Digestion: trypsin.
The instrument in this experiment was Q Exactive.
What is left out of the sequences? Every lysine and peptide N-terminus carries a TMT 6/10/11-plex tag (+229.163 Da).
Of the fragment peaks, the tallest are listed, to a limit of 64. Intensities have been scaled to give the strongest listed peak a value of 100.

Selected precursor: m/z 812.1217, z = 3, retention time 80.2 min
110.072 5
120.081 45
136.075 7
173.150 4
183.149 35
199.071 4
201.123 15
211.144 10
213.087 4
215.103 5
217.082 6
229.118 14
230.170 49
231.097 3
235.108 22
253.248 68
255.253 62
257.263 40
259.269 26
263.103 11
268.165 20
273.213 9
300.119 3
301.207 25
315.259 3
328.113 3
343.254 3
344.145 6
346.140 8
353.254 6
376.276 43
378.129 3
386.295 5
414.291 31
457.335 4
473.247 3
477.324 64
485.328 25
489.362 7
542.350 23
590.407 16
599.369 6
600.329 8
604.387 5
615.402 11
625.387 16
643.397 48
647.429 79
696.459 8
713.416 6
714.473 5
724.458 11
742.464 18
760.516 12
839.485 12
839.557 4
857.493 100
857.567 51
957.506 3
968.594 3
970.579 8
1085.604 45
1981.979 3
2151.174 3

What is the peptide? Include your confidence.
ALAGTVDIDFDTEPIGITK
Confidence in the match: very strong

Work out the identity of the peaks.
mz,ion
120.081,imm. F
183.149,internal-PI-CO
199.071,internal-DT-H2O
201.123,internal-TV
211.144,internal-PI
213.087,internal-TE-H2O
215.103,internal-VD
217.082,internal-DT
229.118,internal-DI
230.170,intact tag
231.097,internal-TE
235.108,internal-DF-CO
263.103,internal-DF
268.165,internal-PIG
273.213,a1
301.207,b1
344.145,internal-DID
376.276,y1
378.129,internal-DFD
386.295,a2
414.291,b2
457.335,a3
477.324,y2
485.328,b3
542.350,b4
590.407,y3
615.402,a5
625.387,b5-H2O
643.397,b5
647.429,y4
714.473,a6
724.458,b6-H2O
742.464,b6
760.516,y5
839.485,b7-H2O
839.557,y6-H2O
857.493,b7
857.567,y6
968.594,y7-H2O
970.579,b8
1085.604,b9

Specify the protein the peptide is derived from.
Aconitate hydratase (KIW84_024425, A0A9D4YK54, Pisum sativum), residues 566 to 584.